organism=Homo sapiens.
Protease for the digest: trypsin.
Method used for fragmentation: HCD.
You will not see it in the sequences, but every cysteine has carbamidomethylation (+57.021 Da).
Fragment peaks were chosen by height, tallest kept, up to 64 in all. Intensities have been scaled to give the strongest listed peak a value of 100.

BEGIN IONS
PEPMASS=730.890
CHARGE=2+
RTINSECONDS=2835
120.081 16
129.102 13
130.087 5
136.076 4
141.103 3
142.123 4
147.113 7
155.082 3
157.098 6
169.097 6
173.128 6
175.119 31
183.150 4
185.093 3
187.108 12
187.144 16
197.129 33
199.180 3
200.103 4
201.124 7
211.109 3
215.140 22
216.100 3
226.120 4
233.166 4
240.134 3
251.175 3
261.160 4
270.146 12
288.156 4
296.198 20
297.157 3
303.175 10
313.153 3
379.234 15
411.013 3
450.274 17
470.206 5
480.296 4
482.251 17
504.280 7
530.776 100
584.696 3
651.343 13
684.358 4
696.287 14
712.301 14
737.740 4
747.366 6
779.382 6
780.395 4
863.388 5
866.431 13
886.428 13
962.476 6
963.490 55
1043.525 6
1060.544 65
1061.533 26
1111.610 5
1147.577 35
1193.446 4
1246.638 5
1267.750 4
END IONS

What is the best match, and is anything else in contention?
ITVSPPTNFLTDR [99%]

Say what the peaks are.
175.119 (y1); 504.280 (y4); 651.343 (y5); 866.431 (y7); 963.490 (y8); 482.251 (y8++); 1060.544 (y9); 530.776 (y9++); 1147.577 (y10); 1246.638 (y11); 215.140 (b2); 1043.525 (y9-NH3); 197.129 (b2-H2O); 296.198 (b3-H2O); 187.144 (a2); 157.098 (SP-CO internal); 169.097 (VS-H2O internal); 173.128 (TV-CO internal); 185.093 (SP internal); 187.108 (VS internal); 201.124 (TV internal); 216.100 (TN internal); 233.166 (FL-CO internal); 261.160 (FL internal); 270.146 (TVS-H2O internal); 288.156 (TVS internal); 313.153 (PTN internal); 120.081 (imm F)

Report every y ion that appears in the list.
y1, y4, y5, y7, y8, y9, y10 and y11.

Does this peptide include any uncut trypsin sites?
Missed cleavages: none.

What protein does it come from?
Ribonuclease 3 (DROSHA, Q9NRR4), residues 576 to 588.